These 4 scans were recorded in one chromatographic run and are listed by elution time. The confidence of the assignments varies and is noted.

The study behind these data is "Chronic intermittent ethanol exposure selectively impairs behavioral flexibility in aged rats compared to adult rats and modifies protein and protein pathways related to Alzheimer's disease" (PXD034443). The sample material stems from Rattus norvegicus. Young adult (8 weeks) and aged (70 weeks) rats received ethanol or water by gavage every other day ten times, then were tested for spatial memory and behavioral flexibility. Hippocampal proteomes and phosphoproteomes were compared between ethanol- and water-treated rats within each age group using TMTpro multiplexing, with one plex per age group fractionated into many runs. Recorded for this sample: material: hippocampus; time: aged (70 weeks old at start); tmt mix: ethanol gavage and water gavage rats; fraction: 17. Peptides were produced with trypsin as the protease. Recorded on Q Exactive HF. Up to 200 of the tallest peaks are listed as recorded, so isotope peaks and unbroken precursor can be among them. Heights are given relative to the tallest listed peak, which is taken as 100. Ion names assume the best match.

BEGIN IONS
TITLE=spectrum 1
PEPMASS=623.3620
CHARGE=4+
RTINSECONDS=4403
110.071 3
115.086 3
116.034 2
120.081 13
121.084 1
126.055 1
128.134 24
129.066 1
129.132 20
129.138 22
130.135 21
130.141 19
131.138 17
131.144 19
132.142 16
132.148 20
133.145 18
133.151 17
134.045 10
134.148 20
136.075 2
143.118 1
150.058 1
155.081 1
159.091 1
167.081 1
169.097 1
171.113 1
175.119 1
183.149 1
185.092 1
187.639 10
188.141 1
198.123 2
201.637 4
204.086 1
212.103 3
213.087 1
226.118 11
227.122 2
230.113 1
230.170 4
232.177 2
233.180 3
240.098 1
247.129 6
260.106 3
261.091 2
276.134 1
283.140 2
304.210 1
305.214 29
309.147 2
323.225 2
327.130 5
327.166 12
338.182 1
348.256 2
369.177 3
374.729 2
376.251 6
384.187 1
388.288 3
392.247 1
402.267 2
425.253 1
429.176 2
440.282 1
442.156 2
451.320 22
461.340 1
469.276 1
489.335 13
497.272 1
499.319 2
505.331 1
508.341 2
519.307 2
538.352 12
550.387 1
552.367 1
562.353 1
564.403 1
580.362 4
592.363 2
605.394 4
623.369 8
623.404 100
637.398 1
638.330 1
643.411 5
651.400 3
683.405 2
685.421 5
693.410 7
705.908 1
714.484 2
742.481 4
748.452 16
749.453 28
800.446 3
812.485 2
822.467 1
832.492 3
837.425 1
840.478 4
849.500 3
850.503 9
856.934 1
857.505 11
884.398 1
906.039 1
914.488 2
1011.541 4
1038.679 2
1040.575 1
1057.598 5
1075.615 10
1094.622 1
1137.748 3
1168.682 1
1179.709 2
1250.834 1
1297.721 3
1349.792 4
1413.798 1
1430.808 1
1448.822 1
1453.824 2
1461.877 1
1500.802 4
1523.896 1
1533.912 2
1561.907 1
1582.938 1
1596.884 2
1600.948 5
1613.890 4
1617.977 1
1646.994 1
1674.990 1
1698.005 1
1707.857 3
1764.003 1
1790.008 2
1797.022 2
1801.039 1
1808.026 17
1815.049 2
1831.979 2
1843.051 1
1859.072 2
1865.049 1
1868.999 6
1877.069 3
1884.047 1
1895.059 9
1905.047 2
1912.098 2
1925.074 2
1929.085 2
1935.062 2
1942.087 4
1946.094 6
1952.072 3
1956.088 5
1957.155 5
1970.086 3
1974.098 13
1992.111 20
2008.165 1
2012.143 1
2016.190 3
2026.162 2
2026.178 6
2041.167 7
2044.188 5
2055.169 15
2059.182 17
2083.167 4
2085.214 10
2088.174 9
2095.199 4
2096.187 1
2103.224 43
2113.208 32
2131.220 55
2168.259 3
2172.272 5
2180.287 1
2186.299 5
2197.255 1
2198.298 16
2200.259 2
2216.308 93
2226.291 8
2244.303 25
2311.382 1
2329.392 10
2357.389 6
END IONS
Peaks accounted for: 247.129 y2, 1453.824 y13, 1808.026 y16, 1895.059 y17, 1992.111 y18, 402.267 b1, 499.319 b2, 683.405 b4, 519.307 b7 2+, 1461.877 b11, 1617.977 b12, 1957.155 b15, 2044.188 b16, 2131.220 b17, 2244.303 b18, 2357.389 b19, 116.034 y1-H2O, 1011.541 y9-H2O, 1790.008 y16-H2O, 1974.098 y18-H2O, 1600.948 b12-NH3, 1698.005 b13-NH3, 849.500 b13-NH3 2+, 906.039 b14-NH3 2+, 2026.178 b16-H2O, 2113.208 b17-H2O, 1057.598 b17-NH3 2+, 2226.291 b18-H2O, 2016.190 a16, 2103.224 a17, 2216.308 a18, 2329.392 a19, 305.214 whole tag, 128.134 reporter ion, 129.132 reporter ion, 129.138 reporter ion, 130.135 reporter ion, 130.141 reporter ion, 131.138 reporter ion, 131.144 reporter ion, 132.142 reporter ion, 132.148 reporter ion, 133.145 reporter ion, 133.151 reporter ion, 134.148 reporter ion
Best hit: [TMTpro]-PPPSPTRPTIIRPLESSLLD
Probability: 0.99
Competing matches: nothing close
Chemical formula: C106[13C]7H189N27[15N]2O33 | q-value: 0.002 | Neutral mass: 2489.419 Da

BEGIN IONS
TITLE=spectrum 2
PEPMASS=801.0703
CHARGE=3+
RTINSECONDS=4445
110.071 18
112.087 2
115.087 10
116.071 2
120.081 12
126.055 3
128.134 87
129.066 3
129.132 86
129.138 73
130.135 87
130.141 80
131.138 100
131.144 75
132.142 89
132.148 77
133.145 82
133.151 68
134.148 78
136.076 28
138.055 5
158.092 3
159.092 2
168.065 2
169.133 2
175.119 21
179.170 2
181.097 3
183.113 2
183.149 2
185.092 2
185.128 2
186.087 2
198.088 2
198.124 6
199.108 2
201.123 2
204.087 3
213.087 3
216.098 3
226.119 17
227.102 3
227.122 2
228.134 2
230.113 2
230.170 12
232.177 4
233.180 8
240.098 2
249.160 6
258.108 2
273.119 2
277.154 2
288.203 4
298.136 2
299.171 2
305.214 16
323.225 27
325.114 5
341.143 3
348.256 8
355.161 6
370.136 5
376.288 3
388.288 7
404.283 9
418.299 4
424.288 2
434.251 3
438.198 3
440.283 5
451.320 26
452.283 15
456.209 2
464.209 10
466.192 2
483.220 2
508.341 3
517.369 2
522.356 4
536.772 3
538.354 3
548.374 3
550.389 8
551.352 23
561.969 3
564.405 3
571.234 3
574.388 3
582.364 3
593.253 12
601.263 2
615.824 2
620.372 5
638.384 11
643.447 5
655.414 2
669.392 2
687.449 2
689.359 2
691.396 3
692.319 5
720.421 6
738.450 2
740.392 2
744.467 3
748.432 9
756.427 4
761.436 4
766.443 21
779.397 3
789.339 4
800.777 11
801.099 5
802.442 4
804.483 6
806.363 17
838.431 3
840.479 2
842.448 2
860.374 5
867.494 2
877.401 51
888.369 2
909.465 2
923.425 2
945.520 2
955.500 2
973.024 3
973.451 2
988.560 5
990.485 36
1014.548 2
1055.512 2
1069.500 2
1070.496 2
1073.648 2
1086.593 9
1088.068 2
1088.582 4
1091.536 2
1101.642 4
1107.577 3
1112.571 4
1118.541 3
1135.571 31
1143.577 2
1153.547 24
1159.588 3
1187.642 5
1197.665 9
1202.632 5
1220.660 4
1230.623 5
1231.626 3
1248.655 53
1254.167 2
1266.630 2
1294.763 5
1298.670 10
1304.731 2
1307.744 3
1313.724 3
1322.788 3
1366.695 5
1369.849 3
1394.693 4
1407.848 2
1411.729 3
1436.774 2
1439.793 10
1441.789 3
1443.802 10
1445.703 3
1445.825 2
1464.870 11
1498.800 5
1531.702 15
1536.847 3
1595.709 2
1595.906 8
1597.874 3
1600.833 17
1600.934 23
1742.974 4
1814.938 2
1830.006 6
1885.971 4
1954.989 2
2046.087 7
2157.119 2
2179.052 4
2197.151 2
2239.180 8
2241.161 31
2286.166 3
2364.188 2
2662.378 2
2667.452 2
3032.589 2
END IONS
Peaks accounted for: 175.119 y1, 464.209 y4, 593.253 y5, 692.319 y6, 806.363 y7, 877.401 y8, 990.485 y9, 1153.547 y10, 1266.630 y11, 452.283 b1, 551.352 b2, 638.384 b3, 766.443 b4, 867.494 b5, 1135.571 b8, 1248.655 b9, 1411.729 b10, 158.092 y1-NH3, 273.119 y2-NH3, 789.339 y7-NH3, 860.374 y8-NH3, 973.451 y9-NH3, 620.372 b3-H2O, 748.432 b4-H2O, 1118.541 b8-NH3, 1394.693 b10-NH3, 424.288 a1, 738.450 a4, 1107.577 a8, 1220.660 a9, 185.128 internal-IA, 186.087 internal-AN, 198.088 internal-SQ-H2O, 216.098 internal-SQ, 228.134 internal-NL, 230.113 internal-QT, 249.160 internal-LY-CO, 277.154 internal-LY, 299.171 internal-IAN, 370.136 internal-TN[Ammonia-loss]GN, 112.087 immonium R-NH3, 120.081 immonium F, 136.076 immonium Y, 305.214 whole tag, 128.134 reporter ion, 129.132 reporter ion, 129.138 reporter ion, 130.135 reporter ion, 130.141 reporter ion, 131.138 reporter ion, 131.144 reporter ion, 132.142 reporter ion, 132.148 reporter ion, 133.145 reporter ion, 133.151 reporter ion, 134.148 reporter ion
Best hit: [TMTpro]-FVSQTN[Ammonia-loss]GNLYIANVESSDR
Probability: 0.35
Competing matches: [TMTpro]-FVSQTNGN[Ammonia-loss]LYIANVESSDR (prob. 0.35); another sequence or form (prob. 0.30)
These differ only in where the modification sits.
Neutral mass: 2400.189 Da

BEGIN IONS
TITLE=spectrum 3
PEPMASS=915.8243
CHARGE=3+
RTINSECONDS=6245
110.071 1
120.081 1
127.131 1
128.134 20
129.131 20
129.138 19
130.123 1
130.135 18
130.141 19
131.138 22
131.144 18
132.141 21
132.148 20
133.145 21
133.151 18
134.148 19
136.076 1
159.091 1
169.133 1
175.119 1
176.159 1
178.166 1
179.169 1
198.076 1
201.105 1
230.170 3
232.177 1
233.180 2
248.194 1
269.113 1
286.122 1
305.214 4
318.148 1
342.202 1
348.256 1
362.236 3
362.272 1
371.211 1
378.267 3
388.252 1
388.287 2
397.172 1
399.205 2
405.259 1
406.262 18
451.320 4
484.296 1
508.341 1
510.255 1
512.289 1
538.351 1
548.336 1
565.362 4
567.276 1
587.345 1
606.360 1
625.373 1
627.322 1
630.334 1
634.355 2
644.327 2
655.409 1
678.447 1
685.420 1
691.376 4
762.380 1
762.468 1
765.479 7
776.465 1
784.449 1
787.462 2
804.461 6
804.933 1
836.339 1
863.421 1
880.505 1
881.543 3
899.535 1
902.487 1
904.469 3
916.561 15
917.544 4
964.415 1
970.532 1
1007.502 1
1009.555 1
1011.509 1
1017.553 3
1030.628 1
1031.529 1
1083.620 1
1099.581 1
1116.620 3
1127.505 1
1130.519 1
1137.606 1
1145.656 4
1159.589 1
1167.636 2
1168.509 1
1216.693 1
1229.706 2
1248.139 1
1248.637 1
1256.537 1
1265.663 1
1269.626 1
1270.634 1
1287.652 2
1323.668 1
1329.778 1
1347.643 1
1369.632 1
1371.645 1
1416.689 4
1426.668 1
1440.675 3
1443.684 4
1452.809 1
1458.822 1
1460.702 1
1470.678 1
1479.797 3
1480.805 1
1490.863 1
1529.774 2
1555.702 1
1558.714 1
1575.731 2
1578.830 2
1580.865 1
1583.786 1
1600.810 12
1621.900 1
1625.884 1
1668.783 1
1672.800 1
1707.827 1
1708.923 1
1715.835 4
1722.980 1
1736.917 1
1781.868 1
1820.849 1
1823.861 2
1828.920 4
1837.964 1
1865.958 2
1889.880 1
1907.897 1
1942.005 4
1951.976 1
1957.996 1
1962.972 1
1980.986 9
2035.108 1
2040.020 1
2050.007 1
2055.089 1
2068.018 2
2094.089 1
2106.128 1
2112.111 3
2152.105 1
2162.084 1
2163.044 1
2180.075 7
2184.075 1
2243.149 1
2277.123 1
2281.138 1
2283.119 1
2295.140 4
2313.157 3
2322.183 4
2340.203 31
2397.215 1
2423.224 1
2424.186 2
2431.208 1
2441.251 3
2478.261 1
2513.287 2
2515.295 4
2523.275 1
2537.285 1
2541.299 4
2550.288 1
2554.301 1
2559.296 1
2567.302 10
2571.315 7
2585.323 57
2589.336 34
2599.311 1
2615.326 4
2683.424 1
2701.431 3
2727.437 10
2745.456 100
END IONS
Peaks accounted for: 451.320 y1, 565.362 y2, 678.447 y3, 765.479 y4, 880.505 y5, 1031.529 y6, 1159.589 y7, 1287.652 y8, 644.327 y8 2+, 1416.689 y9, 1529.774 y10, 1600.810 y11, 1715.835 y12, 1828.920 y13, 1942.005 y14, 2055.089 y15, 2112.111 y16, 2243.149 y17, 2340.203 y18, 406.262 b1, 634.355 b3, 691.376 b4, 804.461 b5, 917.544 b6, 1030.628 b7, 1145.656 b8, 1216.693 b9, 1329.778 b10, 1458.822 b11, 1865.958 b14, 1980.986 b15, 2068.018 b16, 2295.140 b18, 548.336 y2-NH3, 1269.626 y8-H2O, 1583.786 y11-NH3, 2094.089 y16-H2O, 2322.183 y18-H2O, 899.535 b6-H2O, 1962.972 b15-H2O, 2050.007 b16-H2O, 2277.123 b18-H2O, 378.267 a1, 606.360 a3, 776.465 a5, 1837.964 a14, 2040.020 a16, 2745.456 precursor, 286.122 internal-PMG, 342.202 internal-ILD, 399.205 internal-PMGI, 512.289 internal-PMGII, 625.373 internal-PMGIIL, 305.214 whole tag, 127.131 reporter ion, 128.134 reporter ion, 129.131 reporter ion, 129.138 reporter ion, 130.135 reporter ion, 130.141 reporter ion, 131.138 reporter ion, 131.144 reporter ion, 132.141 reporter ion, 132.148 reporter ion, 133.145 reporter ion, 133.151 reporter ion, 134.148 reporter ion, 1270.634 y8-H2O 13C
Best hit: [TMTpro]-TPMGIILDALEQQEDSINK[TMTpro], carrying a sodium ion in place of a proton (+21.982 Da) at an undetermined site
Probability: 0.90
Competing matches: nothing close
Neutral mass: 2744.451 Da

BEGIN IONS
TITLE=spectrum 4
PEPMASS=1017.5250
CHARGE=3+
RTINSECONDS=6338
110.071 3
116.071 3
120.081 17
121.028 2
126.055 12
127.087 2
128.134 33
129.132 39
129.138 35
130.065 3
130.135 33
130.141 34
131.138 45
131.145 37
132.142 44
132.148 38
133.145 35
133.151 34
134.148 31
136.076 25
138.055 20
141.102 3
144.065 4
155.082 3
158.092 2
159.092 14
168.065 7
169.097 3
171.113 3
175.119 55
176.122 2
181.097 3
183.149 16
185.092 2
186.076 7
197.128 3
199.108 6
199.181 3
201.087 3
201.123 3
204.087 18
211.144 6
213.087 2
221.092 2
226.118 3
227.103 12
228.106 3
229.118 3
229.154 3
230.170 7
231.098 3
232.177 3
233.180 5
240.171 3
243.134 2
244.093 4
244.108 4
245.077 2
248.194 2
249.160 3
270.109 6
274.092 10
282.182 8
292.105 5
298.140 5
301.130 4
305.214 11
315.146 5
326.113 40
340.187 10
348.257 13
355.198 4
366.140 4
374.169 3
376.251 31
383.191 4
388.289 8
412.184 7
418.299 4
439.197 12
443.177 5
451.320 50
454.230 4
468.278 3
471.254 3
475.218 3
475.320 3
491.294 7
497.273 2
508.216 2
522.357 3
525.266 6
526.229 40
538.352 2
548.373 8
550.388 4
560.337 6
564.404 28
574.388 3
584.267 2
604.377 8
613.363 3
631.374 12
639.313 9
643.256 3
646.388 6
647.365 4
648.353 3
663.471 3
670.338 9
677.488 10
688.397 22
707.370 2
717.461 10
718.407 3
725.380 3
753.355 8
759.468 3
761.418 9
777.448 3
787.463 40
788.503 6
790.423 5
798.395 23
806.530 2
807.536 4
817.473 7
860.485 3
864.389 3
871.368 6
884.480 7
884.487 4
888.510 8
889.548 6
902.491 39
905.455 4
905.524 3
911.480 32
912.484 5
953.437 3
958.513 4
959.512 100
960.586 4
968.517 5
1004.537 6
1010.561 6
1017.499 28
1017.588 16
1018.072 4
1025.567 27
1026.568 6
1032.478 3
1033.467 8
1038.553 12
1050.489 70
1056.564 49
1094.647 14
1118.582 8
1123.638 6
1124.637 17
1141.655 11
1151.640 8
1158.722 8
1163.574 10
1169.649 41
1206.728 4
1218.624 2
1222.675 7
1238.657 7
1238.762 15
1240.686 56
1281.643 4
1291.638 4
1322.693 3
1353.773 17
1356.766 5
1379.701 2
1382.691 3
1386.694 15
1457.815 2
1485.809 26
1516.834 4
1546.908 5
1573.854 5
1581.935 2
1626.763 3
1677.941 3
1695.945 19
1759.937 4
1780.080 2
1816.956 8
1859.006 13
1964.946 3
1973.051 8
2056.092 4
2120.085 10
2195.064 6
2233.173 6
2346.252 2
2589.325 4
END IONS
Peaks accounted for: 175.119 y1, 326.113 y2, 439.197 y3, 526.229 y4, 639.313 y5, 753.355 y6, 953.437 y8, 1050.489 y9, 1163.574 y10, 1291.638 y12, 376.251 b1, 560.337 b3, 631.374 b4, 688.397 b5, 787.463 b6, 902.491 b7, 959.512 b8, 1056.564 b9, 1169.649 b10, 1240.686 b11, 1353.773 b12, 1516.834 b13, 1573.854 b14, 1759.937 b15, 1816.956 b16, 158.092 y1-NH3, 508.216 y4-H2O, 864.389 y7-H2O, 1032.478 y9-H2O, 1033.467 y9-NH3, 613.363 b4-H2O, 884.480 b7-H2O, 1038.553 b9-H2O, 1151.640 b10-H2O, 1222.675 b11-H2O, 348.257 a1, 759.468 a6, 1141.655 a10, 127.087 internal-GP-CO, 141.102 internal-PA-CO, 155.082 internal-GP, 169.097 internal-PA, 183.149 internal-PL-CO, 185.092 internal-PS, 201.087 internal-AE, 201.123 internal-IS, 211.144 internal-PL, 221.092 internal-YG, 244.093 internal-EN, 244.108 internal-GW, 270.109 internal-DGP, 282.182 internal-PLA, 298.140 internal-PAE, 301.130 internal-GWG, 315.146 internal-WGA, 383.191 internal-DGPL, 412.184 internal-PAEN, 525.266 internal-PAENI, 136.076 immonium Y, 159.092 immonium W, 305.214 whole tag, 128.134 reporter ion, 129.132 reporter ion, 129.138 reporter ion, 130.135 reporter ion, 130.141 reporter ion, 131.138 reporter ion, 131.145 reporter ion, 132.142 reporter ion, 132.148 reporter ion, 133.145 reporter ion, 133.151 reporter ion, 134.148 reporter ion, 176.122 y1 13C
Best hit: [TMTpro]-APSAGVDGPLALYGWGALPAENISLC[Trioxidation]R
Probability: 0.90
Competing matches: nothing close
Chemical formula: C129[13C]7H213N33[15N]2O42S | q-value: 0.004 | Neutral mass: 3049.553 Da